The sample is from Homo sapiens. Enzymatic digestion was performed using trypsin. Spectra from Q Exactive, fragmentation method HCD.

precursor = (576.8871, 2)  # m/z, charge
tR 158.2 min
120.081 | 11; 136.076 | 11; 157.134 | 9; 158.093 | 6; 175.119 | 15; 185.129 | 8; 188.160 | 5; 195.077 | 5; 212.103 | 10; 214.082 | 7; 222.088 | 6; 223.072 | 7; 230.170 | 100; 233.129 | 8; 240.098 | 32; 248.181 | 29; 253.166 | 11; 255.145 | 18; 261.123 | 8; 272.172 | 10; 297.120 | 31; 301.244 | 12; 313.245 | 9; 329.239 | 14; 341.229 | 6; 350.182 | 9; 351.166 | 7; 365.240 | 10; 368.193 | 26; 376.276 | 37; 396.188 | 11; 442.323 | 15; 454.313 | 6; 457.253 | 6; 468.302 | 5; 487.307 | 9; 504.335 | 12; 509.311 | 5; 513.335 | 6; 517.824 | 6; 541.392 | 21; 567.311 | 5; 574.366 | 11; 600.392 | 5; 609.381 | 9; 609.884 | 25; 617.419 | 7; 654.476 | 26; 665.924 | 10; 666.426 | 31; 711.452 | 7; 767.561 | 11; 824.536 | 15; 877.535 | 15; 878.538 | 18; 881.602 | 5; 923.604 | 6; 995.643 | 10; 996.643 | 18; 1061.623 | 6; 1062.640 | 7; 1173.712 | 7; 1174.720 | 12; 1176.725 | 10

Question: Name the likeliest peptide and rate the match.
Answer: (tmt)-VLVLLNPR [99%]

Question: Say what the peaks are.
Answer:
whole tag	230.170
b4	654.476
b3	541.392
y2-NH3	255.145
y1	175.119
y7	824.536
b2	442.323
b1	329.239
a1	301.244
b5	767.561
y2	272.172
y6	711.452
y1-NH3	158.093
b6	881.602